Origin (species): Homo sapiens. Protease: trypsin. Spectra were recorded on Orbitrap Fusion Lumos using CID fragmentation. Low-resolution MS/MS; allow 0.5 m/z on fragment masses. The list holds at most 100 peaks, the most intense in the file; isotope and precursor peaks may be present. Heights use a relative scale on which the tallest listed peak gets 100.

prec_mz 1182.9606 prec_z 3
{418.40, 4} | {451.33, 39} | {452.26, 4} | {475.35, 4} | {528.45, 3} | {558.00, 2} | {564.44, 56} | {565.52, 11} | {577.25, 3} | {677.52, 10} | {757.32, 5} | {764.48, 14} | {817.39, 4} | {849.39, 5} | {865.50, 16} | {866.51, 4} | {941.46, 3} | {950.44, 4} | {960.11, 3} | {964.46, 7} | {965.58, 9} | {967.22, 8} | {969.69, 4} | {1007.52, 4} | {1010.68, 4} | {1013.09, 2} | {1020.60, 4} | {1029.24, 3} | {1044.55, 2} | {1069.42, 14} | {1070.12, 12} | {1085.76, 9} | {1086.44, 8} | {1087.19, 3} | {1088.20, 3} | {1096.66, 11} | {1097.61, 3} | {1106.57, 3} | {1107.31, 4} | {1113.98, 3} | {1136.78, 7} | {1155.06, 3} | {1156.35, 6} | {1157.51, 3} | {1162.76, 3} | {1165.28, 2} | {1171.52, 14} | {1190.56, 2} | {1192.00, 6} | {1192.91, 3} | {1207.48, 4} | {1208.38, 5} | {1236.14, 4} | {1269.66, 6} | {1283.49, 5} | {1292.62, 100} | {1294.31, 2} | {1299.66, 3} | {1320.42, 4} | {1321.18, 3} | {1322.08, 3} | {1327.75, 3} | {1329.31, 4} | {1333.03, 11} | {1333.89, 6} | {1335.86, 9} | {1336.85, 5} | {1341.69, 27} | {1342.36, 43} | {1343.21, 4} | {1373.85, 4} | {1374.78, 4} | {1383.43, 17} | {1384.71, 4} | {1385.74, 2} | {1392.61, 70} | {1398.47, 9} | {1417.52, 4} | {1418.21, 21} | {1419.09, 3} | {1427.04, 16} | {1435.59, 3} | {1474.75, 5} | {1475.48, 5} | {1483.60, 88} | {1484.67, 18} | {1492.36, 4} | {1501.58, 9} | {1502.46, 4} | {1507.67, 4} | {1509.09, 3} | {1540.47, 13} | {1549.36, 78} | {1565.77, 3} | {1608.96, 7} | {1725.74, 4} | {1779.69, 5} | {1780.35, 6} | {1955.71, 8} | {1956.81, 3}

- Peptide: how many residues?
  29 residues.

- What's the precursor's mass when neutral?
  Applying (m/z − 1.00728) × 3 yields 3545.860 Da.

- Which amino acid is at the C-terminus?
  That is lysine (K).

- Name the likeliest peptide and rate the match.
  [TMTpro]-LGTSDATGSLQGDSMTETVAENIVTSILK[TMTpro] (confidence 99%)

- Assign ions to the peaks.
  b1: 418.40
y1: 451.33
y1 iso1: 452.26
b2: 475.35
y2: 564.44
y2 iso1: 565.52
y3: 677.52
y4: 764.48
b6: 849.39
y5: 865.50
y5 iso1: 866.51
b7: 950.44
b8: 1007.52
y18 2+: 1106.57
b23 2+: 1292.62
b11: 1335.86
b11 iso1: 1336.85
b24 2+: 1341.69
y10-H2O: 1373.85
b25-H2O 2+: 1383.43
b25 2+ or b12: 1392.61
b27-H2O 2+: 1483.60
b27 2+: 1492.36
b13: 1507.67
b15: 1725.74

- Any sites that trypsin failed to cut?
  No site was missed.

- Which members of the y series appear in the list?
  y1, y2, y3, y4, y5 and y18.

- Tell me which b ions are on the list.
  b1, b2, b6, b7, b8, b11, b13, b15, b23, b24 and b27.